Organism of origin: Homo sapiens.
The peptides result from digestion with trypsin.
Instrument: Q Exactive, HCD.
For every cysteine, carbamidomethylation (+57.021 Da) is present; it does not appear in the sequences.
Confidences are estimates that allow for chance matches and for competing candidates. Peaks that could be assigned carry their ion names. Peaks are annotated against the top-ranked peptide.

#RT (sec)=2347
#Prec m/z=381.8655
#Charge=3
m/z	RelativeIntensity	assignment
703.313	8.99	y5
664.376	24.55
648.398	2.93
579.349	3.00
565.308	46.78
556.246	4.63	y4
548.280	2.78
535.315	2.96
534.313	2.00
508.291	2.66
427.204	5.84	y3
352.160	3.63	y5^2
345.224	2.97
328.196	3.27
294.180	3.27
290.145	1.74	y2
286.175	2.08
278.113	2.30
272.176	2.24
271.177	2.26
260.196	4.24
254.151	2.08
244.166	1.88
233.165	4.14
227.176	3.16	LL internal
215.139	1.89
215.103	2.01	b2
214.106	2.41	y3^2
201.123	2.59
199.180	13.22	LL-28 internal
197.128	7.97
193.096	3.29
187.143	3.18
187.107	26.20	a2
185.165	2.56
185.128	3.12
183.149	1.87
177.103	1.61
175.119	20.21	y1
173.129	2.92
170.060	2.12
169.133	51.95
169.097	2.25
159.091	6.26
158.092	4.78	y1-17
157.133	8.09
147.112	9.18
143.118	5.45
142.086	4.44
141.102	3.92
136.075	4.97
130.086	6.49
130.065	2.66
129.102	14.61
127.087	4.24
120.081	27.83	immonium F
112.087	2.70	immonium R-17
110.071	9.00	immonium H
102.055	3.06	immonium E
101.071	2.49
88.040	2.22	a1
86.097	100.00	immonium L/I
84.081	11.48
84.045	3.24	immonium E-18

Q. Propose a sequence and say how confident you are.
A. DVLLFEHDR
Conf.: almost certain, 99%